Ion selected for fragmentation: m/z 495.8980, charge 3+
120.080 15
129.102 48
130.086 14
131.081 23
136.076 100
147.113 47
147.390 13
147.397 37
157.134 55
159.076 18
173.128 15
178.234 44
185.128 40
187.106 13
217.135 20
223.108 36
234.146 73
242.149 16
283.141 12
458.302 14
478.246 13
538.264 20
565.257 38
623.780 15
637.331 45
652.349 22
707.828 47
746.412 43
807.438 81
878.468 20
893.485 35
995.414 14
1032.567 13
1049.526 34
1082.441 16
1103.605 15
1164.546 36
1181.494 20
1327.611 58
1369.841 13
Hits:
  ASYDGRWDAMVSK 0.99
Modifications: none; Elemental formula: C64H96N18O21S; Share of listed intensity explained: 40%; Bonds covered: 6 of 12; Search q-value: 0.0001; Source protein: Heterogeneous nuclear ribonucleoprotein U-like protein 1 (LOC113505054, A0A7E5WSU1); Species: Trichoplusia ni; Order not fixed by the main ion series: G5-V11
Peak labels: 129.10: y1-H2O, 130.09: y1-NH3, 131.08: a2, 136.08: Y immonium, 147.11: y1, 159.08: b2, 234.15: y2, 707.83: y12++, 1049.53: y9, 1164.55: y10, 1327.61: y11

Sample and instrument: Species in the dataset: Spodoptera frugiperda and Trichoplusia ni. Sample details: strain: High Five; material: cells; extract: tryptic peptides, high pH reversed-phase prefractionated; method: MaxQuant Andromeda peak list, HCD FTMS. The digest was prepared with trypsin. The peak lists were processed by MaxQuant, which moves fragments of known charge to their 1+ m/z.